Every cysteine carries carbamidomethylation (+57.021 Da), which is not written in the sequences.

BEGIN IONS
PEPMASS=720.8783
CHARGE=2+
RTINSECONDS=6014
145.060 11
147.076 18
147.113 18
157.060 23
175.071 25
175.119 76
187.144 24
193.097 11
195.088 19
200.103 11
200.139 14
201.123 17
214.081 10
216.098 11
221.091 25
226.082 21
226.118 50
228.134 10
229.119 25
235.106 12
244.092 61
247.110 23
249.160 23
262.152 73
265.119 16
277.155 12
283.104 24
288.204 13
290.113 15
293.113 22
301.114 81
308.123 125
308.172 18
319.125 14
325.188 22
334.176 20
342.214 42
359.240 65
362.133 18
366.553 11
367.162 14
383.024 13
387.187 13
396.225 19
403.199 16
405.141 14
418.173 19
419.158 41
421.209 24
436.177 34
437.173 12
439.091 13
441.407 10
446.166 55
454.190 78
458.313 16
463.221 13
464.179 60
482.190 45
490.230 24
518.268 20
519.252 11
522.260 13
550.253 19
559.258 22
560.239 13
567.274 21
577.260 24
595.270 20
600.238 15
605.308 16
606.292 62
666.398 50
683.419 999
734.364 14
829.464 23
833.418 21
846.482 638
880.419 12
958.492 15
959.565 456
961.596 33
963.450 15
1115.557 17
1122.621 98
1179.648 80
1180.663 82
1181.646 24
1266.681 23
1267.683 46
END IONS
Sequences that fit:
1. SSSGYLYPQVALR (very high, 99%)
Modifications: none; Calculated mass: 1439.7409 Da; Precursor error: +0.8 ppm; Bond coverage: 10 of 12; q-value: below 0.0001; Order not fixed by the main ion series: P8-Q9
Peak identities: 145.060 [int. SG], 147.076 [a2+], 157.060 [b2-H2O+], 175.071 [b2+], 175.119 [y1+], 193.097 [int. GY-CO], 200.139 [int. QV-CO], 221.091 [int. GY], 226.118 [int. PQ], 228.134 [int. QV], 244.092 [b3-H2O+], 249.160 [int. YL-CO], 277.155 [int. YL], 288.204 [y2+], 290.113 [int. SGY-H2O], 301.114 [b4-H2O+], 308.123 [int. SGY], 319.125 [b4+], 325.188 [int. PQV], 334.176 [int. GYL], 342.214 [y6++], 359.240 [y3+], 396.225 [int. PQVA], 421.209 [int. SGYL], 454.190 [a5+], 458.313 [y4+], 464.179 [b5-H2O+], 482.190 [b5+], 567.274 [a6+], 577.260 [b6-H2O+], 595.270 [b6+], 666.398 [y6-NH3+], 683.419 [y6+], 829.464 [y7-NH3+], 846.482 [y7+], 959.565 [y8+], 1122.621 [y9+], 1179.648 [y10+], 1266.681 [y11+]

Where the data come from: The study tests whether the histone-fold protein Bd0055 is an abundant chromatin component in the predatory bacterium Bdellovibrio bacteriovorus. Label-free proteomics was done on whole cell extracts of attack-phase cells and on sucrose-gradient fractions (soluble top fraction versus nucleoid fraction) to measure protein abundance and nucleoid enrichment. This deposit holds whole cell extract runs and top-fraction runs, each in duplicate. The sample: organism: Bdellovibrio bacteriovorus; material: cells; extract: whole cell extract; method: Q Exactive, HCD, 120 min gradient. Proteolytic enzyme: trypsin. Ion dissociation was performed by HCD.